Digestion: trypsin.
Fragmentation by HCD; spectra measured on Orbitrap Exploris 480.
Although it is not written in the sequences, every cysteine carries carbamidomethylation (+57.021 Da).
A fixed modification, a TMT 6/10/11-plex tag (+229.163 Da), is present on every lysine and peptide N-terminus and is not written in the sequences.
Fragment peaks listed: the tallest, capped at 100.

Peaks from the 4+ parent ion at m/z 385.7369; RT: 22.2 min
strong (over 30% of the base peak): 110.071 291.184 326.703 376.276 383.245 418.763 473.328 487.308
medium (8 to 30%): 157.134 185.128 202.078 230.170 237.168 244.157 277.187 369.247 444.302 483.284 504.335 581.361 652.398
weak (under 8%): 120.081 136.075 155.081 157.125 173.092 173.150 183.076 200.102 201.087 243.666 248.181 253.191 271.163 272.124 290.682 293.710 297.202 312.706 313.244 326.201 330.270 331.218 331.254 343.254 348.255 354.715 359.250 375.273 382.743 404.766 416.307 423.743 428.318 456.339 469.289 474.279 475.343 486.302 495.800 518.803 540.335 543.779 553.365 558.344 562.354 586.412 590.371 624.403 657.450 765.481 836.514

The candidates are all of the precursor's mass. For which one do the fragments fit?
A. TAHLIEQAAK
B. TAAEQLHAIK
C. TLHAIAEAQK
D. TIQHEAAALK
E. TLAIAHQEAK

C fits best.

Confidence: high
Peak annotations:
mz,ion
110.07,immonium H
157.13,internal-AI-CO
173.09,internal-AE-CO
183.08,internal-AE-H2O
185.13,internal-AI
200.10,internal-AQ
201.09,internal-AE
230.17,whole tag
244.16,y2-NH3++
272.12,internal-AEA
291.18,b3++
326.70,b4++
331.22,b1+
359.25,y1-NH3+
376.28,y1+
383.25,b5++
416.31,a2+
418.76,b6++
444.30,b2+
474.28,b7-H2O++
483.28,b7++
487.31,y2-NH3+
504.34,y2+
518.80,b8++
553.37,a3+
558.34,y3-NH3+
581.36,b3+
624.40,a4+
652.40,b4+
765.48,b5+
836.51,b6+